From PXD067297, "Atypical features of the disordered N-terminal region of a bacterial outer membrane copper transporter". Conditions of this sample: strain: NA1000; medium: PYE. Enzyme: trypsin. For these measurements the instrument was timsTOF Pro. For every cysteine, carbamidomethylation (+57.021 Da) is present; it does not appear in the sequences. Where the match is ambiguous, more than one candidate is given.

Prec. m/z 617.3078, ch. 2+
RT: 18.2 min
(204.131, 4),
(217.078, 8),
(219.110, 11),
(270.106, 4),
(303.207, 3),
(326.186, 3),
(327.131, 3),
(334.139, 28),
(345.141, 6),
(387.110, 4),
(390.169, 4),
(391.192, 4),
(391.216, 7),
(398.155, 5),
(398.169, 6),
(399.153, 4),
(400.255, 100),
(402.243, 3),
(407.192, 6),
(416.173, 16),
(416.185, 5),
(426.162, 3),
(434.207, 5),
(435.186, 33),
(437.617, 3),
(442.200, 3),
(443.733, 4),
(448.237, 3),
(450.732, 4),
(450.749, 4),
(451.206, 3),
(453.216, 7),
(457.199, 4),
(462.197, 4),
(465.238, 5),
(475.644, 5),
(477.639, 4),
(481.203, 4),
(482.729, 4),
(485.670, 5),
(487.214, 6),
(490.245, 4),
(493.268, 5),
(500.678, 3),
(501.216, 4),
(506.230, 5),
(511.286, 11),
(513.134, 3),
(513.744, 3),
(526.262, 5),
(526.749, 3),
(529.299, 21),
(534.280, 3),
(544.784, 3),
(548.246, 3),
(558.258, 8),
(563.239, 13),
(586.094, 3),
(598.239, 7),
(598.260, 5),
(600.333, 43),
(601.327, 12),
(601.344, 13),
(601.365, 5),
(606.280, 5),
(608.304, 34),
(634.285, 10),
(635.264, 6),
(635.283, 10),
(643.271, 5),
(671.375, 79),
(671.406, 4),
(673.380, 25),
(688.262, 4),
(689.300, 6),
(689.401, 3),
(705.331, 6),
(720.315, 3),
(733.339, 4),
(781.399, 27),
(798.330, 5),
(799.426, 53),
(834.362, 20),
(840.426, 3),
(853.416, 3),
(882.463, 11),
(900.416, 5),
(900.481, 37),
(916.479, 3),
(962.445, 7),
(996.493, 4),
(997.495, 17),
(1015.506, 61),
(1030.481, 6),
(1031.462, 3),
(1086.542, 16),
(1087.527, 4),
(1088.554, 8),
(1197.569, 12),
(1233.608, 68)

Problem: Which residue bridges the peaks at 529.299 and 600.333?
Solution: The gap comes to 71.034. The residue that fits is alanine (A), residue mass 71.037.

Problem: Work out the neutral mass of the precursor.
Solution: The value is 1232.601 Da, the product of (m/z − 1.00728) and 2.

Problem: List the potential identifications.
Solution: FADTQAAEPVGK (prob. 99%)

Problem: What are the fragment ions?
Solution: [(204.131, "y2"), (303.207, "y3"), (400.255, "y4"), (529.299, "y5"), (600.333, "y6"), (671.375, "y7"), (799.426, "y8"), (900.481, "y9"), (450.749, "y9^2"), (1015.506, "y10"), (1086.542, "y11"), (219.110, "b2"), (334.139, "b3"), (435.186, "b4"), (563.239, "b5"), (634.285, "b6"), (705.331, "b7"), (834.362, "b8"), (1030.481, "b10"), (511.286, "y5-18"), (391.216, "y8-18^2"), (882.463, "y9-18"), (997.495, "y10-18"), (407.192, "a4"), (608.304, "prec-18^2"), (1233.608, "prec"), (327.131, "internal DTQ-18"), (345.141, "internal DTQ")]

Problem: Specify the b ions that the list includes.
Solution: b2, b3, b4, b5, b6, b7, b8 and b10.

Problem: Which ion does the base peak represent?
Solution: At m/z 400.255 the ion is y4, which denotes the last 4 residues (PVGK), charge 1+.